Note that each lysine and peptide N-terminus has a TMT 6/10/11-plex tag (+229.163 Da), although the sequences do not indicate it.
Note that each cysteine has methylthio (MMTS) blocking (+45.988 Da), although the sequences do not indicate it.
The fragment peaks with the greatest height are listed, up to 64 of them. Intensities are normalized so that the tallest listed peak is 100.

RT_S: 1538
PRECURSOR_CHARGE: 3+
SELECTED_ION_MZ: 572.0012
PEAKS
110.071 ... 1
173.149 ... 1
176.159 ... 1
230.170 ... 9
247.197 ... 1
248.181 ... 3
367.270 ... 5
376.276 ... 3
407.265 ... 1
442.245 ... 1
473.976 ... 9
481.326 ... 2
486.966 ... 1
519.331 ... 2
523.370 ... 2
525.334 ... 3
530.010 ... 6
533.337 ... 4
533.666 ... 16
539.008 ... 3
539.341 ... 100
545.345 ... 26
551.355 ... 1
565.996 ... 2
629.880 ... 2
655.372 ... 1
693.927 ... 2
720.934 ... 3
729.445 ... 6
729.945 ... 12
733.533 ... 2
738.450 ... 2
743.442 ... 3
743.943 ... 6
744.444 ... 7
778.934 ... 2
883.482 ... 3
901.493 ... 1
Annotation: 376.276 y1 | 733.533 y2 | 367.270 y2(2+) | 481.326 y4(2+) | 551.355 y6-H3PO4(2+) | 655.372 b4-H3PO4 | 883.482 b6-H3PO4 | 442.245 b6-H3PO4(2+) | 539.341 parent-H3PO4(3+) | 565.996 parent-H2O(3+) | 230.170 whole tag
Candidate: ERAS[Phospho]LDKK (0.99)
Modified residues: phosphorylation on S4 | Calculated monoisotopic mass: 1712.9795 Da | Precursor error: +1.3 ppm | Share of listed intensity explained: 51% | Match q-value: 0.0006 | From protein: SAFB-like transcription modulator (Sltm, Q8CH25) | Position in protein: 586-593 | Species: Mus musculus | Measured neutral mass: 1712.982 Da

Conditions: Species sampled: Mus musculus. The sample: strain: C57BL/6J; material: quadriceps muscle; extract: TiO2 phosphopeptide enrichment (acetyl-lysine flow-through); sex: male; mixed groups: young, aged, aged + Corylin, pooled reference. Digestion was done with trypsin. Tandem mass spectra were obtained on Orbitrap Fusion Lumos.